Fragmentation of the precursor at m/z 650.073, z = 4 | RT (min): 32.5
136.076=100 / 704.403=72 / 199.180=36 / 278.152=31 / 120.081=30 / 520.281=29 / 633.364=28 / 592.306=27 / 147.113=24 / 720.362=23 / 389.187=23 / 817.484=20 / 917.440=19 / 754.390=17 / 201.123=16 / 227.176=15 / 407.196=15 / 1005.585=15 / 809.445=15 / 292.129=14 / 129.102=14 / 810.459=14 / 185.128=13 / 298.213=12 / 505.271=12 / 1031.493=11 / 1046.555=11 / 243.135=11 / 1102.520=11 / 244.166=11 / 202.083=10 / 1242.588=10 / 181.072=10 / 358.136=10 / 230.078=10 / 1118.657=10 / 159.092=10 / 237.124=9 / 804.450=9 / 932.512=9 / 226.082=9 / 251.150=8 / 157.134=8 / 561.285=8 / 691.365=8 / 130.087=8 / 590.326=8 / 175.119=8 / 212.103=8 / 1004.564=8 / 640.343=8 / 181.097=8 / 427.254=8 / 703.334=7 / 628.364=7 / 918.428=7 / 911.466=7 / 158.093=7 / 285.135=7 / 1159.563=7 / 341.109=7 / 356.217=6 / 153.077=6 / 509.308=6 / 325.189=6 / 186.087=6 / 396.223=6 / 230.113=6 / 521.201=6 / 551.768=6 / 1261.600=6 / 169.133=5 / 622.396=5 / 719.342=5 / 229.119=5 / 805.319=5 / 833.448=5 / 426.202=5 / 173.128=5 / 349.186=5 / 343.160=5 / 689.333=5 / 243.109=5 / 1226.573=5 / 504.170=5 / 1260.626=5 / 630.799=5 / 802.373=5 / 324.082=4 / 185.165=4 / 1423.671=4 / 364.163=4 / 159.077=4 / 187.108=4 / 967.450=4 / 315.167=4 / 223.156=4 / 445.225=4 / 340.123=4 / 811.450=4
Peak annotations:
y1 +K	147.113
y2 +M	278.152
y3 +E	407.196
y4 +I	520.281
y5 +L	633.364
y6 +A	704.403
y7 +I	817.484
y8 +D	932.512
y9 +N	1046.555
y21(2+)	1242.588
b2 +II	227.176
b5 +FHE	640.343
b6 +N	754.390
b7 +Y	917.440
b8 +N	1031.493
b9 +A	1102.520
b9(2+)	551.768
b10 +G	1159.563
b11(2+) +T	630.799
b12 +Y	1423.671
y1-H2O	129.102
y1-NH3	130.087
y3-H2O	389.187
b12-H2O(2+)	703.334
a2	199.180
internal IA-CO	157.134
internal NA-CO	158.093
internal GT	159.077
internal IA	185.128
internal NA	186.087
internal DI-CO	201.123
internal ND-CO	202.083
internal AGT-H2O	212.103
internal DI	229.119
internal ND	230.078
internal AGT	230.113
internal QN	243.109
internal IE	243.135
internal FH	285.135
internal YQ	292.129
internal IAL	298.213
internal NDI	343.160
internal LIE	356.217
internal QND	358.136
internal ALIE	427.254
internal ENYN	521.201
immonium F	120.081
immonium Y	136.076
Best candidate: IIFHENYNAGTYQNDIALIEMK
P(correct): 0.99
Mods: none | Elemental formula: C117H177N29O36S | Calculated mass: 2596.2632 Da | Bonds covered: 19 of 21

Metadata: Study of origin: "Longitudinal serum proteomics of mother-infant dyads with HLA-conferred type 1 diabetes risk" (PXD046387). Sample from Homo sapiens. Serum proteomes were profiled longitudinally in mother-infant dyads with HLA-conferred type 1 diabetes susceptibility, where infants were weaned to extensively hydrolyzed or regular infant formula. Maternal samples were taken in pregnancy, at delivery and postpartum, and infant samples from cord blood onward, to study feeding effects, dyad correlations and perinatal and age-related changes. Sample details: material: cord blood serum; clinical group: HLA-conferred type 1 diabetes risk; time: birth. The proteins had been digested by trypsin. MS2 spectra: HCD, acquired on Q Exactive HF.